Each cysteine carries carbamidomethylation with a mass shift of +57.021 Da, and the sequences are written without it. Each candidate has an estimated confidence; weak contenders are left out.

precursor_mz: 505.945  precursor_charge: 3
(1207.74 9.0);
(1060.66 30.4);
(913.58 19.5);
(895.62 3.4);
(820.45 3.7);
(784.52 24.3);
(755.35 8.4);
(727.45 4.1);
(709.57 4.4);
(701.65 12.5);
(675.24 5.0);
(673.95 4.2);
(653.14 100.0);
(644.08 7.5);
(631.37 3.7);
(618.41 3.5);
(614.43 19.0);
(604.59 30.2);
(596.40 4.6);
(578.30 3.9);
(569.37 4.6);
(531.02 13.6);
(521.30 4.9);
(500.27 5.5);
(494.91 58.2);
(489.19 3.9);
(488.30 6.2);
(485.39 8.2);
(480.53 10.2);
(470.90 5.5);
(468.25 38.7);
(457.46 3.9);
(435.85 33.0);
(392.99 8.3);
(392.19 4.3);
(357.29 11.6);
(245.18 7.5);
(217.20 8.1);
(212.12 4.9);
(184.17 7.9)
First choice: NPPFFEGIEKPLK (0.99)
PTMs: none
Share of listed intensity explained: 72%
Measured neutral mass: 1514.813 Da
Residues whose order the peaks leave open: P11-K13
Fragment matches:
| m/z | ion |
|---|---|
| 357.29 | y3+ +PLK |
| 485.39 | y4+ +K |
| 614.43 | y5+ +E |
| 727.45 | y6+ +I |
| 784.52 | y7+ +G |
| 392.99 | y7++ |
| 913.58 | y8+ +E |
| 457.46 | y8++ |
| 1060.66 | y9+ +F |
| 531.02 | y9++ |
| 1207.74 | y10+ +F |
| 604.59 | y10++ |
| 653.14 | y11++ +P |
| 435.85 | y11+++ |
| 701.65 | y12++ +P |
| 468.25 | y12+++ |
| 212.12 | b2+ +NP |
| 596.40 | y5-H2O+ |
| 709.57 | y6-H2O+ |
| 895.62 | y8-H2O+ |
| 644.08 | y11-H2O++ |
| 184.17 | a2+ |

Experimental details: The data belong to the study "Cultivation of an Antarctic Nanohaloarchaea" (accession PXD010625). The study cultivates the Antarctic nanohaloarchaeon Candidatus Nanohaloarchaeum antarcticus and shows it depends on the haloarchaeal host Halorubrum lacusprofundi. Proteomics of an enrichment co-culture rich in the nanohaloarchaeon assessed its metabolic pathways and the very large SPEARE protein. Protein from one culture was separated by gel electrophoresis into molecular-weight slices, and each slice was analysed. Protease: trypsin. Data acquired on Orbitrap Fusion Lumos. Low-resolution MS/MS; allow 0.5 m/z on fragment masses.